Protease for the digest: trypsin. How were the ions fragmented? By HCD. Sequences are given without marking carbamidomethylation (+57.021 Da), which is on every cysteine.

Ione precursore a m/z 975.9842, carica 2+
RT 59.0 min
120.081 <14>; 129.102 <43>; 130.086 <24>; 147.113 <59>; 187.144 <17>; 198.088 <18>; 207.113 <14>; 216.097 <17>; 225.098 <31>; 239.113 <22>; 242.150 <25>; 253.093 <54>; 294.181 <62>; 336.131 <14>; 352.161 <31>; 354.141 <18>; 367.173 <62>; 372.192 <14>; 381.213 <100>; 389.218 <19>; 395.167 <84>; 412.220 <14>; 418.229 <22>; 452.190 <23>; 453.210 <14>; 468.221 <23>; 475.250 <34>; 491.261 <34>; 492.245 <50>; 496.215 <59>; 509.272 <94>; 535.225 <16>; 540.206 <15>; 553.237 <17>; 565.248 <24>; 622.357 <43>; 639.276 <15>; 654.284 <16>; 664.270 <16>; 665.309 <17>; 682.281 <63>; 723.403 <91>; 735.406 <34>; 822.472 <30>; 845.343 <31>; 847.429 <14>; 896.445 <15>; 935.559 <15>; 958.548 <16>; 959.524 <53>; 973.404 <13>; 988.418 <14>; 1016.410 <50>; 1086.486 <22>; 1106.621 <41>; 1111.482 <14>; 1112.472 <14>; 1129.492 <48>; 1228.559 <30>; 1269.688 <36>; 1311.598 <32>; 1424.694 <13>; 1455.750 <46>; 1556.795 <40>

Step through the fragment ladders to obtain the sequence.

The precursor is at m/z 975.9842, its charge is 2+, and its neutral mass is 1949.954 Da.

With water plus a proton (19.018) as the starting point, the y ladder from the C-terminus reads:
y1 147.113: +128.095 = K
y2 294.181: +147.068 = F
y3 381.213: +87.032 = S
y4 509.272: +128.059 = Q
y5 622.357: +113.085 = L/I
y6 723.403: +101.046 = T
y7 822.472: +99.069 = V
y8 935.559: +113.087 = L/I
y10 1106.621: +171.062 = a gap consistent with G + N
y11 1269.688: +163.067 = Y
y? 1455.750: +186.062 = a gap consistent with W, or A + D, or E + G
y? 1556.795: +101.045 = T
The last y ion falls 394.17 short of MH+, which corresponds to a stretch that the mass alone does not identify

b series, N-terminal end first, starting from the mass of a proton (1.007):
b? 395.167: +394.160 = a stretch that the mass alone does not identify
b? 496.215: +101.048 = T
b? 553.237: +57.022 = G
b? 682.281: +129.044 = E
b? 845.343: +163.062 = Y
b? 1016.410: +171.067 = a gap consistent with G + N
b? 1129.492: +113.082 = L/I
b? 1228.559: +99.067 = V

Partial sequence: {394.160}TGEY{171.067}LVTLQSFK. L = Leu or Ile.

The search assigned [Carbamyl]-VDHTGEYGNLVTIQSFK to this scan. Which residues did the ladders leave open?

394.160: [Carbamyl]-VDH, 394.160 by calculation
171.067: GN, 171.064 by calculation
Calculated mass 1949.948 Da; observed 1949.954 Da.

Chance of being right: 99%
Peak assignments:
- 147.113: y1
- 294.181: y2
- 381.213: y3
- 509.272: y4
- 622.357: y5
- 723.403: y6
- 822.472: y7
- 935.559: y8
- 1106.621: y10
- 1269.688: y11
- 1455.750: y13
- 1556.795: y14
- 847.429: y15^2
- 395.167: b3
- 496.215: b4
- 553.237: b5
- 682.281: b6
- 845.343: b7
- 1016.410: b9
- 1129.492: b10
- 565.248: b10^2
- 1228.559: b11
- 665.309: b12^2
- 129.102: y1-18
- 130.086: y1-17
- 491.261: y4-18
- 492.245: y4-17
- 535.225: b5-18
- 664.270: b6-18
- 1111.482: b10-18
- 1112.472: b10-17
- 1311.598: b12-18
- 1424.694: b13-18
- 367.173: a3
- 468.221: a4
- 654.284: a6
- 988.418: a9
- 198.088: internal QS-18
- 216.097: internal QS
- 225.098: internal DH-28
- 239.113: internal HT
- 242.150: internal IQ
- 253.093: internal DH
- 336.131: internal DHT-18
- 354.141: internal DHT
- 120.081: imm. F